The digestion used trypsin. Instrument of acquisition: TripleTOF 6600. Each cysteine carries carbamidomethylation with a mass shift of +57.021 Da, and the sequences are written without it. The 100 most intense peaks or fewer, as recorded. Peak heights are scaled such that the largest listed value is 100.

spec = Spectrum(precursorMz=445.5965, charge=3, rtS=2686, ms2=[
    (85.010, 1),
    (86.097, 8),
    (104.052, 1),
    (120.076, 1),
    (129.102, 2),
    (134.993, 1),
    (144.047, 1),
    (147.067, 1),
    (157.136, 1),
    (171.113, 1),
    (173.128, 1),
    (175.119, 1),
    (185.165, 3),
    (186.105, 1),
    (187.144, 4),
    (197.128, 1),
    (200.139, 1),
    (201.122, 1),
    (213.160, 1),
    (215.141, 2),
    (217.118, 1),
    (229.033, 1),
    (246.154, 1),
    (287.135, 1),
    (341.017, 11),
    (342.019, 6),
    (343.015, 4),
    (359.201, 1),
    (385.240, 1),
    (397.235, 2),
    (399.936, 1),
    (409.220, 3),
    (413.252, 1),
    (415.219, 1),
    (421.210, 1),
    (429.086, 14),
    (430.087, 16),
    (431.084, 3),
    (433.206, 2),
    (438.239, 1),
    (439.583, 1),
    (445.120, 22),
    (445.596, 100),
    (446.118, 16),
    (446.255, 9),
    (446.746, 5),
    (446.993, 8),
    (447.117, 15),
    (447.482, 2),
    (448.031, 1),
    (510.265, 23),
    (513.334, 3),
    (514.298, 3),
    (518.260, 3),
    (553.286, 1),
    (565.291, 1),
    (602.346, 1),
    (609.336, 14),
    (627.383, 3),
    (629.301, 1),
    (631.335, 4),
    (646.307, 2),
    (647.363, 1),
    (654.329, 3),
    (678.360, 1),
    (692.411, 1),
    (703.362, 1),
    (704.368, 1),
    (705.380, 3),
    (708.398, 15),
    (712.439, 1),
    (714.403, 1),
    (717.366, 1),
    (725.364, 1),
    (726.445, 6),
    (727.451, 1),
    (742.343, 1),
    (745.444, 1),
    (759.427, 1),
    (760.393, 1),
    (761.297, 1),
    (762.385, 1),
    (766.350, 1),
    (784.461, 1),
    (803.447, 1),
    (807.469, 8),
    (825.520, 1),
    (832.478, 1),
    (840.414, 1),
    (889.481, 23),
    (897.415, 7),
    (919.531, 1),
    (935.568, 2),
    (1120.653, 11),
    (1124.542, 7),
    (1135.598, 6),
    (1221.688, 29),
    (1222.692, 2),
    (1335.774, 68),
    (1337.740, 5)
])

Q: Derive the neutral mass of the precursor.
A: Neutral mass = 3 × (m/z − 1.00728) = 1333.768 Da.

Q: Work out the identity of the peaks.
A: y1+ +R at 175.119, y2+ +A at 246.154, y3+ +Y at 409.220, y4+ +T at 510.265, y5+ +V at 609.336, y6+ +V at 708.398, y7+ +V at 807.469, y8+ +K at 935.568, y10+ +GQ at 1120.653, y11+ +T at 1221.688, b2+ +IT at 215.141, b6+ at 627.383, b7+ +V at 726.445, b8+ +V at 825.520, y11-H2O++ at 602.346, b2-H2O+ at 197.128, a2+ at 187.144, precursor+++ at 445.596, int. TGQ at 287.135, int. GQKV at 413.252, immonium L/I at 86.097, b7+ isotope at 727.451, y11+ isotope at 1222.692

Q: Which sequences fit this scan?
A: ITGQKVVVTYAR (99%)

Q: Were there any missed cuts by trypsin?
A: The count is 1, after K5.